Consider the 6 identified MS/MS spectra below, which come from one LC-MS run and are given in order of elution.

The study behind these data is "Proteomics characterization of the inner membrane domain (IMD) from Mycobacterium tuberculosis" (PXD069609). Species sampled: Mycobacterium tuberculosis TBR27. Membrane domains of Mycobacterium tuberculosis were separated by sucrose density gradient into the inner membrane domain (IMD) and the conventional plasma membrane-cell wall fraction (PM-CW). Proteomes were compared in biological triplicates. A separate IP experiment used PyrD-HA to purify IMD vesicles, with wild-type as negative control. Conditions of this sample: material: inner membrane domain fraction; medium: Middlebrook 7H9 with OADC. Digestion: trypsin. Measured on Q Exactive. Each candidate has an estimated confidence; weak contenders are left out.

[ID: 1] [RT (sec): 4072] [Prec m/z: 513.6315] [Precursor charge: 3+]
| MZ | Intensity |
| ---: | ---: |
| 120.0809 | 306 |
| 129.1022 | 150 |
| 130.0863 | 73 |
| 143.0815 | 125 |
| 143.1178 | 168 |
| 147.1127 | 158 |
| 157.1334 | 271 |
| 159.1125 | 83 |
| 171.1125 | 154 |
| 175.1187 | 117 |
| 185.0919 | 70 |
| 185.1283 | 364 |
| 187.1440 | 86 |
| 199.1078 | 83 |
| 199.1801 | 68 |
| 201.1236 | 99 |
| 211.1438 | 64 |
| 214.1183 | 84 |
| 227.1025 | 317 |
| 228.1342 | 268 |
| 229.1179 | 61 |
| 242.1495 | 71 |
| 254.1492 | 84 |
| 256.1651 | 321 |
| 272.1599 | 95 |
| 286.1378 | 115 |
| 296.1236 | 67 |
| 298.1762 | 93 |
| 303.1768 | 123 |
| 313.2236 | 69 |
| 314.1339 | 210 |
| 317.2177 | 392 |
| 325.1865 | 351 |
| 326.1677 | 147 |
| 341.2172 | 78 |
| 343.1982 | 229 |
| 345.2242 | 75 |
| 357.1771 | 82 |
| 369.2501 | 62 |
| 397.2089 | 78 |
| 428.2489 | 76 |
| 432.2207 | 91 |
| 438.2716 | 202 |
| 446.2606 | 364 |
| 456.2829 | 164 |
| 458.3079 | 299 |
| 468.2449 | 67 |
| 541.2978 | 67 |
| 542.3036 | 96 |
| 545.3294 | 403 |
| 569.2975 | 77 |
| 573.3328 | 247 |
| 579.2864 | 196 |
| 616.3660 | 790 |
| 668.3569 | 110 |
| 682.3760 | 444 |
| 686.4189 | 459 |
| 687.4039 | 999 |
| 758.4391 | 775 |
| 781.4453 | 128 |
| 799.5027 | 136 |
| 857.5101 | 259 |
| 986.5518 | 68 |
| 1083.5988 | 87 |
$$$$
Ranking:
1. IAALSPEVAAAVEGLK (99%)
Modified residues: none
Explained peaks: 687.40 -> y7, 616.37 -> y6, 758.44 -> y8, 682.38 -> b7, 545.33 -> y5, 317.22 -> y3, 446.26 -> y4, 185.13 -> b2, 256.17 -> b3, 227.10 -> int PE, 157.13 -> a2, 857.51 -> y9, 343.20 -> int AALS, 314.13 -> int SPE, 438.27 -> b5-H2O, 143.12 -> int VA-CO, 456.28 -> b5, 147.11 -> y1, 171.11 -> int VA, 129.10 -> y1-H2O, 326.17 -> int PEV, 781.45 -> b8, 143.08 -> int AA, 286.14 -> int VEG, 201.12 -> int LS, 542.30 -> y11²⁺, 272.16 -> int ALS, 298.18 -> int LSP, 1083.60 -> y11, 214.12 -> int AAA, 254.15 -> int ALS-H2O, 199.11 -> int PE-CO, 159.11 -> y3²⁺, 357.18 -> int AVEG, 397.21 -> int PEVA, 428.25 -> y4-H2O, 130.09 -> y1-NH3, 242.15 -> int VAA, 185.09 -> int SP, 986.55 -> y10, 296.12 -> int SPE-H2O, 468.24 -> int PEVAA, 369.25 -> b4, 229.12 -> int EV
Likely co-fragmented peptide: GGLILDIGLR, charge 2, m/z 513.82; its peaks: 175.12 -> y1, 228.13 -> b3, 341.22 -> b4, 345.22 -> y3, 458.31 -> y4, 573.33 -> y5, 686.42 -> y6, 799.50 -> y7

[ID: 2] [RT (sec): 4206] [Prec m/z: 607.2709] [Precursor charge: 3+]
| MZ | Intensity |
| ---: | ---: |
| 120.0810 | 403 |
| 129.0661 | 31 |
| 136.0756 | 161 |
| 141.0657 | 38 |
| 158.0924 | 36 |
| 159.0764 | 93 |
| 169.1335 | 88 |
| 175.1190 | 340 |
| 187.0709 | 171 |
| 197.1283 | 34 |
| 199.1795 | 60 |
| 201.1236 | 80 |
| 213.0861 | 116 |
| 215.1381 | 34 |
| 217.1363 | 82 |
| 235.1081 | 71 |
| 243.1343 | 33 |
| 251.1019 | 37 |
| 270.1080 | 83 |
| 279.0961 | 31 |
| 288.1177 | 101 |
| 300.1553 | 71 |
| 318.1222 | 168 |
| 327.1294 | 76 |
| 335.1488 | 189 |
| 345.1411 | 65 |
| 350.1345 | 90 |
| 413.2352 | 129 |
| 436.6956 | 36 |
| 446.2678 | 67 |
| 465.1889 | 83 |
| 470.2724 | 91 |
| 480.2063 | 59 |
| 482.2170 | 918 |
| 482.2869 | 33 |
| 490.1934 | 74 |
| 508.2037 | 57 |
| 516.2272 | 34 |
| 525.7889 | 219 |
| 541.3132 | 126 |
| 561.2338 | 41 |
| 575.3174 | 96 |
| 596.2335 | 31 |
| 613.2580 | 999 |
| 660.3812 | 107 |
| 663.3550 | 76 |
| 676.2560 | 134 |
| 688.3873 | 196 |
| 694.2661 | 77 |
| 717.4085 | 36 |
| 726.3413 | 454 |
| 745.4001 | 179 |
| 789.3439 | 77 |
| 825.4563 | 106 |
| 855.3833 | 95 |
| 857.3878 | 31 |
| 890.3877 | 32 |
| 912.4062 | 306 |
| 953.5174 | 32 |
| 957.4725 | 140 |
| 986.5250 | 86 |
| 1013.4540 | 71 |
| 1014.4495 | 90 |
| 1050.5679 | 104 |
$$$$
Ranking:
1. AGTDYADLTGELMFC[Carbamidomethyl]R (99%)
Modified residues: carbamidomethylation on C15
Explained peaks: 613.26 -> y4, 482.22 -> y3, 726.34 -> y5, 120.08 -> immonium F, 175.12 -> y1, 912.41 -> y7, 335.15 -> y2, 187.07 -> int AD, 318.12 -> y2-NH3, 136.08 -> immonium Y, 676.26 -> b7-H2O, 288.12 -> int TGE, 855.38 -> y6, 159.08 -> int GT, 350.13 -> int DYA, 1014.45 -> y8 13C, 270.11 -> int TGE-H2O, 465.19 -> y3-NH3, 789.34 -> b8-H2O, 694.27 -> b7, 327.13 -> b4-H2O, 490.19 -> b5-H2O, 1013.45 -> y8, 235.11 -> int YA, 300.16 -> int ADL, 345.14 -> b4, 480.21 -> a5, 508.20 -> b5, 561.23 -> b6-H2O, 141.07 -> int GT-H2O, 251.10 -> int DY-CO, 158.09 -> y1-NH3, 215.14 -> int LT, 197.13 -> int LT-H2O, 243.13 -> int EL, 890.39 -> b9-H2O, 596.23 -> y4-NH3, 129.07 -> b2, 279.10 -> int DY

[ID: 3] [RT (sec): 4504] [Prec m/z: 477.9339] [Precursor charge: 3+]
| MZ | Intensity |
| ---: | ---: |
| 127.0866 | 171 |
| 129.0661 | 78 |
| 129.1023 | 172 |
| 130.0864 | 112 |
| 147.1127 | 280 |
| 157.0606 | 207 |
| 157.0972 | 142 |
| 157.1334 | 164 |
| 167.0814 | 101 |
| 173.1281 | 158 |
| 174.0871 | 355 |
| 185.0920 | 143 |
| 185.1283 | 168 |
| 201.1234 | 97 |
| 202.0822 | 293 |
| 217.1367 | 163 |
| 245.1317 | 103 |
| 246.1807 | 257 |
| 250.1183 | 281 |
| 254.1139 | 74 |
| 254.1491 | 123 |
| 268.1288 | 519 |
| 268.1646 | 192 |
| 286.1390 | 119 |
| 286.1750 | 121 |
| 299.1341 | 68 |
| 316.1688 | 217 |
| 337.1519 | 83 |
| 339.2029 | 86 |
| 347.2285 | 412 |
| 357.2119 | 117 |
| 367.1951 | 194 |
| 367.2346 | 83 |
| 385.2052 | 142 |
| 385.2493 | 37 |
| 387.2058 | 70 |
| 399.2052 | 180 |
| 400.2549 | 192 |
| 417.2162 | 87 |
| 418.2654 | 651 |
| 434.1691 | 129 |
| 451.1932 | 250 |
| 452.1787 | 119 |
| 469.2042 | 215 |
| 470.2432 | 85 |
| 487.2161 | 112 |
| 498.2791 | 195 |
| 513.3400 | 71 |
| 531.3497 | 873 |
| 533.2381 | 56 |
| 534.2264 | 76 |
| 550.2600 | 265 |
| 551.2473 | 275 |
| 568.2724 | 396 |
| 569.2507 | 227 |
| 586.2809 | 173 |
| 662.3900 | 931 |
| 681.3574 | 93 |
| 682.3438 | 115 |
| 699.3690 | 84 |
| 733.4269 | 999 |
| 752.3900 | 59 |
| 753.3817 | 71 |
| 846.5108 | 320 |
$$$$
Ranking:
1. NSPSTVLAMLATVK (99%)
Modified residues: none
Explained peaks: 733.43 -> y7, 662.39 -> y6, 531.35 -> y5, 418.27 -> y4, 268.13 -> int PST-H2O, 347.23 -> y3, 568.27 -> b6-H2O, 174.09 -> a2, 846.51 -> y8, 202.08 -> b2, 147.11 -> y1, 246.18 -> y2, 569.25 -> b6-NH3, 316.17 -> int LAM, 469.20 -> b5-H2O, 268.16 -> int LAT-H2O, 400.25 -> y4-H2O, 586.28 -> b6, 129.10 -> y1-H2O, 185.13 -> int LA, 157.13 -> int LA-CO, 217.14 -> int ML-CO, 185.09 -> int SP, 157.10 -> int SP-CO, 385.21 -> int PSTV, 286.18 -> int LAT, 286.14 -> int PST, 682.34 -> b7-NH3, 487.22 -> b5, 130.09 -> y1-NH3, 245.13 -> int ML, 167.08 -> int SP-H2O, 201.12 -> y4-NH3²⁺, 681.36 -> b7-H2O, 417.22 -> int MLAT, 699.37 -> b7, 753.38 -> b8-NH3, 513.34 -> y5-H2O, 387.21 -> int AMLA, 299.13 -> b3, 752.39 -> b8-H2O, 385.25 -> int TVLA

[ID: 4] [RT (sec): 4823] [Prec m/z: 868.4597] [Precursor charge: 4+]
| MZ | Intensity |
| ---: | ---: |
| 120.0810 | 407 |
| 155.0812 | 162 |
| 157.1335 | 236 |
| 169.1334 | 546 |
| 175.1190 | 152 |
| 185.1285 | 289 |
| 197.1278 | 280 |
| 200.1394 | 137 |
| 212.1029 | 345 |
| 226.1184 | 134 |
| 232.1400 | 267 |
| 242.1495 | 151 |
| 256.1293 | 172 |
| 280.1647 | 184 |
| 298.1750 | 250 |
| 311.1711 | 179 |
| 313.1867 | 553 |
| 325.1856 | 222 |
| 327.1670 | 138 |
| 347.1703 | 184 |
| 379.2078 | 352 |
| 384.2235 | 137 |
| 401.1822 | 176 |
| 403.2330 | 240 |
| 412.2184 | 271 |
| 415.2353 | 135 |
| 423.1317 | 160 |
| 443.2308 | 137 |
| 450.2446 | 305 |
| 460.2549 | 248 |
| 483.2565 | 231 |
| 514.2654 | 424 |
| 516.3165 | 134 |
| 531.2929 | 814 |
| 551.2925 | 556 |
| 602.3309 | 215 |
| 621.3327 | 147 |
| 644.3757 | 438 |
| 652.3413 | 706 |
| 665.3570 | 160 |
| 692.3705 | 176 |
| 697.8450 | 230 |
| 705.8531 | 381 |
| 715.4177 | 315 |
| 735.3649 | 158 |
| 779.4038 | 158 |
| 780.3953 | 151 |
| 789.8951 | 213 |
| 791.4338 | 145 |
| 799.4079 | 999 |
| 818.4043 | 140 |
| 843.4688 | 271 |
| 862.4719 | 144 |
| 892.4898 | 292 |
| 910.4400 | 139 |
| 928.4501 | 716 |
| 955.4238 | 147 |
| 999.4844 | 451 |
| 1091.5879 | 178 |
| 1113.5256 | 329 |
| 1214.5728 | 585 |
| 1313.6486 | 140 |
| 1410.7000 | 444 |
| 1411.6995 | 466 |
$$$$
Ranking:
1. ALQFAIAQPNLSGPVNLTGPAPVTNAEFTTAFGR (99%)
Modified residues: none
Explained peaks: 799.41 -> y7, 531.29 -> b5, 928.45 -> y8, 652.34 -> y6, 1214.57 -> y11, 551.29 -> y5, 313.19 -> b3, 169.13 -> int PV-CO, 1411.70 -> y13 13C, 999.48 -> y9, 1410.70 -> y13, 644.38 -> b6, 514.27 -> b5-NH3, 120.08 -> immonium F, 705.85 -> y13²⁺, 379.21 -> y3, 212.10 -> int PN, 1113.53 -> y10, 715.42 -> b7, 450.24 -> y4, 185.13 -> b2, 197.13 -> int PV, 412.22 -> int PNLS, 843.47 -> b8, 232.14 -> y2, 298.18 -> int PVT, 460.25 -> b4, 403.23 -> int FAIA, 157.13 -> a2, 483.26 -> int PVTNA, 325.19 -> int PNL, 789.90 -> y15²⁺, 280.16 -> int PVT-H2O, 347.17 -> int QFA, 311.17 -> int PVN, 256.13 -> int TGP, 155.08 -> int GP, 175.12 -> y1, 242.15 -> int LQ, 1313.65 -> y12, 818.40 -> y16²⁺, 910.44 -> y8-H2O, 327.17 -> int TGPA, 443.23 -> b4-NH3, 384.22 -> int AIAQ, 226.12 -> int QP

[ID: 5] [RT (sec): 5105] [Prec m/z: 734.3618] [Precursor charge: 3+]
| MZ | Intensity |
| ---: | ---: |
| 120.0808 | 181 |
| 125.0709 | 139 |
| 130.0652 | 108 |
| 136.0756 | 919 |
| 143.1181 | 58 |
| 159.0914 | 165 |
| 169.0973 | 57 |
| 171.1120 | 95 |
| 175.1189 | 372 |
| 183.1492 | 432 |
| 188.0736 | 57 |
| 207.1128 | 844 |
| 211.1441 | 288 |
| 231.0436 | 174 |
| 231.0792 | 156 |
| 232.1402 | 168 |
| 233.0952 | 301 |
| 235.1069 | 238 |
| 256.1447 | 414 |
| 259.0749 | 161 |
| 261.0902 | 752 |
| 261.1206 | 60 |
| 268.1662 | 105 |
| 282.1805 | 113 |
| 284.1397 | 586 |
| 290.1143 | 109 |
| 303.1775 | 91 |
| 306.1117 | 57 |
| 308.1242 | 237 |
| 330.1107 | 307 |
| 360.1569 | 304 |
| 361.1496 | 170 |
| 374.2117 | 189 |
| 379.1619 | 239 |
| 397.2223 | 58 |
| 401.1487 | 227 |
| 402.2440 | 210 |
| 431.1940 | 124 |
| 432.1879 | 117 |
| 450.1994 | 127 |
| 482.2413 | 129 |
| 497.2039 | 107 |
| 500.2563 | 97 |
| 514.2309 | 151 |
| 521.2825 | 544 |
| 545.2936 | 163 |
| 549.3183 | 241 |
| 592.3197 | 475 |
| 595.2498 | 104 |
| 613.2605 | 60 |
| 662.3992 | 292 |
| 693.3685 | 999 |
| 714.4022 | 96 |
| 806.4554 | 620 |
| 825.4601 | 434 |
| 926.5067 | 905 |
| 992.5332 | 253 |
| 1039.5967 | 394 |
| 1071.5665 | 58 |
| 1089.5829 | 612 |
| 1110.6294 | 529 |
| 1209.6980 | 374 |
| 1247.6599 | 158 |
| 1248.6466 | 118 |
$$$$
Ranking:
1. AYSGYAPIMGTPWLTAFAQR (90%)
Modified residues: none
Explained peaks: 693.37 -> y6, 136.08 -> immonium Y, 207.11 -> a2, 806.46 -> y7, 1089.58 -> y9, 284.14 -> int PW, 521.28 -> y4, 592.32 -> y5, 183.15 -> int PI-CO, 256.14 -> int PW-CO, 175.12 -> y1, 211.14 -> int PI, 992.53 -> y8, 379.16 -> b4, 235.11 -> b2, 308.12 -> int YSG, 374.21 -> y3, 120.08 -> immonium F, 361.15 -> b4-H2O, 159.09 -> immonium W, 545.29 -> y9²⁺, 1247.66 -> y11, 1248.65 -> y11 13C, 282.18 -> int API, 290.11 -> int MGT, 595.25 -> b6-H2O, 500.26 -> int PIMGT, 303.18 -> y2, 613.26 -> b6, 397.22 -> int PWL, 1071.57 -> y9-H2O, 169.10 -> int AP

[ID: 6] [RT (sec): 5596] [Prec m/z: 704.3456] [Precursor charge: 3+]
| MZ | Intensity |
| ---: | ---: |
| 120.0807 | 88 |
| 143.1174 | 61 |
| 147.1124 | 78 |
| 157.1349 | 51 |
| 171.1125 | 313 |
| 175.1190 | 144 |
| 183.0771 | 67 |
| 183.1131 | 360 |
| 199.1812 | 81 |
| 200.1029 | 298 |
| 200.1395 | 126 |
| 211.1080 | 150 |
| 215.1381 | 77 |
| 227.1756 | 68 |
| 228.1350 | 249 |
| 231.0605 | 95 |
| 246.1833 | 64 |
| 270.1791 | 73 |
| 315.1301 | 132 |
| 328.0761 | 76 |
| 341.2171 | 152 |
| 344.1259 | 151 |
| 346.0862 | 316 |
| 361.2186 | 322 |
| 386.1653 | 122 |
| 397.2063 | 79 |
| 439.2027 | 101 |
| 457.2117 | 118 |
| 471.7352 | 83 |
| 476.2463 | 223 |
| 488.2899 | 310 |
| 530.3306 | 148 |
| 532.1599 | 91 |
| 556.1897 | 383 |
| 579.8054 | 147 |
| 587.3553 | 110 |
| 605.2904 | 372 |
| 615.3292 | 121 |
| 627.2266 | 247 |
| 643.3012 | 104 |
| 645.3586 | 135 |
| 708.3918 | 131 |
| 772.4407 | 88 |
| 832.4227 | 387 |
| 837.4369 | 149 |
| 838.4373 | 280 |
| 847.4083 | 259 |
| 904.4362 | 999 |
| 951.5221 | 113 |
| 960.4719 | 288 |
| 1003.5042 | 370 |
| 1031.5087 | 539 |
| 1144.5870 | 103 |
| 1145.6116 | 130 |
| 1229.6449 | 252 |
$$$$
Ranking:
1. [Gln->pyro-Glu]-QVDDDALNLLAQQVEDSVR (99%)
Modified residues: cyclisation to pyroglutamate on the N-terminus
Explained peaks: 1031.51 -> y9, 832.42 -> y7, 556.19 -> b5, 605.29 -> y5, 183.11 -> a2, 361.22 -> y3, 346.09 -> int DDD, 960.47 -> y8, 627.23 -> b6, 476.25 -> y4, 341.22 -> int LNL, 211.11 -> b2, 175.12 -> y1, 1144.59 -> y10, 471.74 -> y8-H2O²⁺